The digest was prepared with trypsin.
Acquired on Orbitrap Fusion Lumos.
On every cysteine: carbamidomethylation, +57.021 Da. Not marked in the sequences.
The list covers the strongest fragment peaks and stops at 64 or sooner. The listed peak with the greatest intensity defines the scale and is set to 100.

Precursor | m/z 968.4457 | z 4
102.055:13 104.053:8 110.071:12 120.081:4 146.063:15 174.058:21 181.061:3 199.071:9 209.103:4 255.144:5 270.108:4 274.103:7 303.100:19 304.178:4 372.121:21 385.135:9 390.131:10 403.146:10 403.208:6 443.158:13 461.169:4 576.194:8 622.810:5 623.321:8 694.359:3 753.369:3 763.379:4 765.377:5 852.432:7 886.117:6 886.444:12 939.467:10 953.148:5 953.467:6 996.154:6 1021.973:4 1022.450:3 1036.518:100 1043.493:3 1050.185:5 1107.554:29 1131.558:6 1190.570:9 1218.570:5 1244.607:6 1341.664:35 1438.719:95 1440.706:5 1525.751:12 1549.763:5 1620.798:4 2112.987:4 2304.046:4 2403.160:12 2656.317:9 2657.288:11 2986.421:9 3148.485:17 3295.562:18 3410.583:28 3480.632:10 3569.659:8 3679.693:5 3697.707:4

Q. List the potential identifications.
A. (+42.01)-MESADFYEAEPRPPMSSHLQSPPHAPSSAAFGFPR
Est. probability: 99%
Alternative assignments: none

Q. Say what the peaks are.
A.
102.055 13 E immonium
104.053 8 M immonium
110.071 12 H immonium
120.081 4 F immonium
146.063 15 a1
174.058 21 b1
181.061 3 unknown
199.071 9 unknown
209.103 4 internal HA
255.144 5 y2-NH3
270.108 4 unknown
274.103 7 internal SAD
303.100 19 b2
304.178 4 unknown
372.121 21 b3-H2O
385.135 9 unknown
390.131 10 b3
403.146 10 internal ESAD
403.208 6 internal PPHA
443.158 13 b4-H2O
461.169 4 b4
576.194 8 b5
622.810 5 y12²⁺
623.321 8 y5
694.359 3 y6
753.369 3 unknown
763.379 4 y15²⁺
765.377 5 unknown
852.432 7 y8
886.117 6 y25³⁺
886.444 12 y25³⁺ isotope
939.467 10 y9
953.148 5 unknown
953.467 6 unknown
996.154 6 unknown
1021.973 4 unknown
1022.450 3 unknown
1036.518 100 y10
1043.493 3 unknown
1050.185 5 unknown
1107.554 29 y11
1131.558 6 unknown
1190.570 9 unknown
1218.570 5 unknown
1244.607 6 y12
1341.664 35 y13
1438.719 95 y14
1440.706 5 unknown
1525.751 12 y15
1549.763 5 unknown
1620.798 4 unknown
2112.987 4 unknown
2304.046 4 unknown
2403.160 12 y23
2656.317 9 y25
2657.288 11 unknown
2986.421 9 unknown
3148.485 17 y29
3295.562 18 y30
3410.583 28 y31
3480.632 10 unknown
3569.659 8 unknown
3679.693 5 unknown
3697.707 4 y34